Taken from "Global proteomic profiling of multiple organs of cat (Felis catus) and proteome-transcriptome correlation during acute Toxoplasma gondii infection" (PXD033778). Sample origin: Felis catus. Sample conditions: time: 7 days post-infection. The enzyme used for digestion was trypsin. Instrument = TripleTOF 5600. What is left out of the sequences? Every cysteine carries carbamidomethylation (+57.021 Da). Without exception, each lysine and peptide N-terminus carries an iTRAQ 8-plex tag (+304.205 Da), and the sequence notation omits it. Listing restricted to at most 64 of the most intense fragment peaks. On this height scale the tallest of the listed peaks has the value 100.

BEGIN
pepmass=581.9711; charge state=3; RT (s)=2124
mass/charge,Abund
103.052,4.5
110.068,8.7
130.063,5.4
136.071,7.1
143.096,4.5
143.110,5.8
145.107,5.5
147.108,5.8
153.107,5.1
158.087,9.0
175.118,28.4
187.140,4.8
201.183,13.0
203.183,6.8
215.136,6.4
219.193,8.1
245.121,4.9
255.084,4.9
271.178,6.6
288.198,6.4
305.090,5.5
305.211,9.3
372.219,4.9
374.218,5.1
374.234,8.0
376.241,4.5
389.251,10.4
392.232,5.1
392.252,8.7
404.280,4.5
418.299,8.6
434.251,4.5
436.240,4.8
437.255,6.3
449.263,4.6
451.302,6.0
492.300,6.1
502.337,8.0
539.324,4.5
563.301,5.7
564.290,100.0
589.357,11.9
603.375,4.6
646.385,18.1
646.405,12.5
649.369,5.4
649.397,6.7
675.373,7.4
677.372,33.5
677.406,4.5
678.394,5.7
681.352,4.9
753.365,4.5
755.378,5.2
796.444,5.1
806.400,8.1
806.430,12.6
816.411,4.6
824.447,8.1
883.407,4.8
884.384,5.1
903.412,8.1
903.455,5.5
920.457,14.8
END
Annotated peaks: 175.118 y1+; 215.136 internal LT; 271.178 y2-NH3+; 288.198 y2+; 305.090 internal CGS; 305.211 intact tag; 372.219 y3-NH3+; 389.251 y3+; 392.252 b1+; 449.263 b2+; 502.337 y4+; 564.290 b3+; 589.357 y5+; 646.385 y6+; 677.372 b4+; 796.444 a5+; 806.430 y7+; 824.447 b5+; 920.457 y8+
Candidate sequences:
1. SGDLFNCGSLTIR, 99%
Elemental formula: C67[13C]7H122N21[15N]O24S | Calculated monoisotopic mass: 1742.8928 Da | Precursor mass error: -0.8 ppm | Intensity explained: 52% | Backbone bonds with an ion: 12 of 12